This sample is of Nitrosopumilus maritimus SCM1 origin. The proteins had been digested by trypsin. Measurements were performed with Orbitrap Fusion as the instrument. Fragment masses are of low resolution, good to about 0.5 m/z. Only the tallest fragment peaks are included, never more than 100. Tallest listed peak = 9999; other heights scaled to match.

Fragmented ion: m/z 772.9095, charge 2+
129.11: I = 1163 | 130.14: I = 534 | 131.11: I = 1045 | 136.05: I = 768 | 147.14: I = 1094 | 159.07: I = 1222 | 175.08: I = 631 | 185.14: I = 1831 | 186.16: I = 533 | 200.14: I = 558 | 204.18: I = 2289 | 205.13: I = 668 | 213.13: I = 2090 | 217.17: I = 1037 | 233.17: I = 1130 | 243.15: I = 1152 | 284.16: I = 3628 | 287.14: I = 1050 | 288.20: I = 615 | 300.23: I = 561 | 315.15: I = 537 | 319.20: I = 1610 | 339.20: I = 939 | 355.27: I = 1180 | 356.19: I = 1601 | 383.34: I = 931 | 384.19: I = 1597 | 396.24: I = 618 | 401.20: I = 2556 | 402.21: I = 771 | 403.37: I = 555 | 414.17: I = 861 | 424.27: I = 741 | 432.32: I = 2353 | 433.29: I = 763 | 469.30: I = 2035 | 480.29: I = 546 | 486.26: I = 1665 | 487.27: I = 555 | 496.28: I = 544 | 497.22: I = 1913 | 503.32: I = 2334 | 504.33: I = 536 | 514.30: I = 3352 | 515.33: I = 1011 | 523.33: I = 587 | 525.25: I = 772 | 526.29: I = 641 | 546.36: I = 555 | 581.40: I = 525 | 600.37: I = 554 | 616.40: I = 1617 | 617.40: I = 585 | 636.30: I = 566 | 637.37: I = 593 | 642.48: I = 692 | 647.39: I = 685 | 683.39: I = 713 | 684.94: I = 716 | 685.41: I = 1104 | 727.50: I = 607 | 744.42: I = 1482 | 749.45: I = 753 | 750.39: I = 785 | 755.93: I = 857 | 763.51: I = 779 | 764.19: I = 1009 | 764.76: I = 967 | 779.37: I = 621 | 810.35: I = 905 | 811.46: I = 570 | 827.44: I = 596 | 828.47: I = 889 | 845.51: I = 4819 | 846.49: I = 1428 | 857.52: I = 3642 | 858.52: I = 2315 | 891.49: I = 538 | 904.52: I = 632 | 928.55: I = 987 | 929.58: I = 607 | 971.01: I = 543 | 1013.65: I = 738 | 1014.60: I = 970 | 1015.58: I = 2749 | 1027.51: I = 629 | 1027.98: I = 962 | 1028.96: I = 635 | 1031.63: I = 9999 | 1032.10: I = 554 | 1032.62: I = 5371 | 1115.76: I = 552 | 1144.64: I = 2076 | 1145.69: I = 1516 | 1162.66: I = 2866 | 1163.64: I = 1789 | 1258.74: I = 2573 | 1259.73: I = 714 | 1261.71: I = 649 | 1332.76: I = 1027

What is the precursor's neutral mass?
A neutral mass of 1543.804 Da follows from (m/z − 1.00728) × 2.

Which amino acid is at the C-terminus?
Lysine, K.

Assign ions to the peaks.
147.14: y1 +K
204.18: y2 +G
319.20: y3 +D
432.32: y4 +L
503.32: y5 +A
616.40: y6 +L
744.42: y7 +Q
845.51: y8 +T
1031.63: y9 +W
1144.64: y10 +I
1258.74: y11 +N
287.14: b3 +SAQ
401.20: b4 +N
514.30: b5 +I
129.11: y1-18
727.50: y7-17
827.44: y8-18
828.47: y8-17
1013.65: y9-18
383.34: b4-18
384.19: b4-17
496.28: b5-18
497.22: b5-17
683.39: b6-17
131.11: a2
414.17: y4-18 or y8-18^2
486.26: a5 or y5-17
1014.60: y9-17 or a9
764.19: parent-18^2
402.21: b4+i
433.29: y4+i
504.33: y5+i
515.33: b5+i
617.40: y6+i
846.49: y8+i
1145.69: y10+i
1259.73: y11+i

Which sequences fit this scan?
SAQNIWTQLALDGK (99%)

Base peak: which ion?
m/z 1031.63 corresponds to y9, i.e. the last 9 residues (WTQLALDGK), charge 1+.